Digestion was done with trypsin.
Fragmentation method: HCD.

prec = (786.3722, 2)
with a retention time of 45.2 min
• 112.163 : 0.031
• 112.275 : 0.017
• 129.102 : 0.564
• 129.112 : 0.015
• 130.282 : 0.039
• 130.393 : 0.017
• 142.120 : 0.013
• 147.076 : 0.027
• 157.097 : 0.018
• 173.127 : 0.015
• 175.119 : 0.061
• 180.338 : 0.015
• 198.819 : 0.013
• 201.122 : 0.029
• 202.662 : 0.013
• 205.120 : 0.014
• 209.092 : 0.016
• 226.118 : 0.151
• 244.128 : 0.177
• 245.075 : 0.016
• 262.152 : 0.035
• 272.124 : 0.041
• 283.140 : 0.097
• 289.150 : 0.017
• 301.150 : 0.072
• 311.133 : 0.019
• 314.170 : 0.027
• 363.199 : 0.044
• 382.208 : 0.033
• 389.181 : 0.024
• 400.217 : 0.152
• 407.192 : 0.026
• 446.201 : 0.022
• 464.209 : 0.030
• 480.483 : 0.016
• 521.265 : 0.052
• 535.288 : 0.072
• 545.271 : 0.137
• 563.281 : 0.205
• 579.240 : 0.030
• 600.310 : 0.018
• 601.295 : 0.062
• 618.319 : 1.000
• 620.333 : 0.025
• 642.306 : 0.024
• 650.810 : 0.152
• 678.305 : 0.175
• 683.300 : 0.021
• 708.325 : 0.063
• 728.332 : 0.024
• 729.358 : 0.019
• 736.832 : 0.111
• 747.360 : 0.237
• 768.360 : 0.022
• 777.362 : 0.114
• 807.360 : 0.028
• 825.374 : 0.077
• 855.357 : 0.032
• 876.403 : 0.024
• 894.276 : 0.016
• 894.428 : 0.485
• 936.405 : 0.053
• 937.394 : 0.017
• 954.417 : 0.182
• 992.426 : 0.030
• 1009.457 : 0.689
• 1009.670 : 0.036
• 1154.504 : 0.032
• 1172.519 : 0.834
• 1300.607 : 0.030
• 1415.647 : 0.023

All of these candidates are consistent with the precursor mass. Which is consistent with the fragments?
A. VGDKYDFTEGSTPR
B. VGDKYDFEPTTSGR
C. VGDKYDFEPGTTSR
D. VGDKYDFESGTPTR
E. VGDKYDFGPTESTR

Choice C (VGDKYDFEPGTTSR). Counting the matched b and y ions gives 16 for A, 19 for B, 21 for C, 18 for D and 17 for E.

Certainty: 99%
Marked peaks: {"y6": 618.319, "y10": 1172.519, "y9": 1009.457, "a2": 129.102, "y8": 894.428, "y7": 747.360, "b5": 563.281, "b8": 954.417, "a3": 244.128, "b6": 678.305, "y11²⁺": 650.810, "b4": 400.217, "b5-H2O": 545.271, "precursor-H2O²⁺": 777.362, "y13²⁺": 736.832, "b7": 825.374, "int. GDK": 301.150, "a5": 535.288, "y12²⁺": 708.325, "y6-NH3": 601.295, "y1": 175.119, "b8-H2O": 936.405, "y5": 521.265, "y3": 363.199, "b3": 272.124, "y2": 262.152, "b4-H2O": 382.208, "y10-H2O": 1154.504, "y9-NH3": 992.426, "y11": 1300.607, "int. GDKY": 464.209, "b7-H2O": 807.360, "int. DKY": 407.192, "y12": 1415.647, "y7-H2O": 729.358, "b2": 157.097, "y6-H2O": 600.310, "b8-NH3": 937.394, "immonium R": 129.112}